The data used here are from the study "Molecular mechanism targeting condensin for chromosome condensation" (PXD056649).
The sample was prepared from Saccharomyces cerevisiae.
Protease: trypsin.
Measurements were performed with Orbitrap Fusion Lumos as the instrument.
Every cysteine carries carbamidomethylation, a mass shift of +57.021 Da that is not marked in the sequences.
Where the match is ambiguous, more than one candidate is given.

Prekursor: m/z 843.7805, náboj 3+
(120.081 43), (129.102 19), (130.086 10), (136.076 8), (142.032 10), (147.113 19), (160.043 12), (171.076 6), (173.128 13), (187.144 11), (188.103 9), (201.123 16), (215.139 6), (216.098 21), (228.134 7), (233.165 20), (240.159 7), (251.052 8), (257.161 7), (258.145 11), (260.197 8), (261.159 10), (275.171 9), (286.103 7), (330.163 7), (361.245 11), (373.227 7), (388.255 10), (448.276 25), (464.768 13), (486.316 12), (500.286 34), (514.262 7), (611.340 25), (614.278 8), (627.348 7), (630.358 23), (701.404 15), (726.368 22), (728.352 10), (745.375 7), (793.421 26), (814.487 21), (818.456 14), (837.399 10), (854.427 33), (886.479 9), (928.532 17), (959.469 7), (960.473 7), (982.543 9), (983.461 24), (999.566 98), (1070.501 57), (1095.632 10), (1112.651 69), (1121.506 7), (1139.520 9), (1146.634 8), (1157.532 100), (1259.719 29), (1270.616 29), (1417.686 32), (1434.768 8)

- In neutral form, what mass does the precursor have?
  In daltons, 2528.320, from (m/z − 1.00728) × 3.

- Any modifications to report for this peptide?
  Nope.

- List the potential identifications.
  KMIITNINAIFLSSEQDYSTLK [99%]

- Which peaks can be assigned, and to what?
  147.11 is y1+, 260.20 is y2+, 361.25 is y3+, 448.28 is y4+, 611.34 is y5+, 726.37 is y6+, 854.43 is y7+, 983.46 is y8+, 1070.50 is y9+, 1157.53 is y10+, 1270.62 is y11+, 1417.69 is y12+, 373.23 is b3+, 486.32 is b4+, 701.40 is b6+, 814.49 is b7+, 928.53 is b8+, 464.77 is b8++, 999.57 is b9+, 500.29 is b9++, 1112.65 is b10+, 1259.72 is b11+, 630.36 is b11++, 129.10 is y1-H2O+, 130.09 is y1-NH3+, 837.40 is y7-NH3+, 1139.52 is y10-H2O+, 982.54 is b9-NH3+, 1095.63 is b10-NH3+, 173.13 is internal LS-CO, 187.14 is internal IT-CO, 188.10 is internal TN-CO, 201.12 is internal LS, 215.14 is internal IT, 216.10 is internal TN, 228.13 is internal NI, 233.17 is internal IF-CO, 261.16 is internal IF, 120.08 is immonium F, 136.08 is immonium Y

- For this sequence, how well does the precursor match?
  The m/z should be 843.7805 in theory, so the error is 0.0 ppm.

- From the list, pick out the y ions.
  y1, y2, y3, y4, y5, y6, y7, y8, y9, y10, y11 and y12.